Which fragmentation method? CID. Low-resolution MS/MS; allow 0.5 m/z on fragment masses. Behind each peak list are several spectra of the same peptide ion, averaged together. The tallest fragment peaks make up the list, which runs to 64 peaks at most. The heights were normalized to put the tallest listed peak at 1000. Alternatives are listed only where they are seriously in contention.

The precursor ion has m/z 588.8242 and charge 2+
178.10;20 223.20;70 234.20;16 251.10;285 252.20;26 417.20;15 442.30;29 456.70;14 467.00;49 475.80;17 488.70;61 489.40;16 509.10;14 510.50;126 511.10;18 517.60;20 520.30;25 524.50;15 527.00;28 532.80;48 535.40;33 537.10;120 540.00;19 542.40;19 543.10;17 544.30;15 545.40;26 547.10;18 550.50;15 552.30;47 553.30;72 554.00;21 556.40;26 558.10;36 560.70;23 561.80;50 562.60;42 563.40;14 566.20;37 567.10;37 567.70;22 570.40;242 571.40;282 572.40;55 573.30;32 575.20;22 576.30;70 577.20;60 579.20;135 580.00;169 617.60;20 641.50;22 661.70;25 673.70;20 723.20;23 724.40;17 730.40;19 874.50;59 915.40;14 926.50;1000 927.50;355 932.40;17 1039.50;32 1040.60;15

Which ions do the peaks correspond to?
926.50: y8, 1039.50: y9 +L, 520.30: y9^2+, 251.10: b2 +HL, 223.20: a2, 580.00: p-18^2+, 927.50: y8 iso1, 1040.60: y9 iso1

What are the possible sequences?
HLPVLYYSGK, 0.95

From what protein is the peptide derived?
Vacuolar transporter chaperone complex subunit 2 (vtc2, O13718), residues 223 to 232.

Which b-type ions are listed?
b2.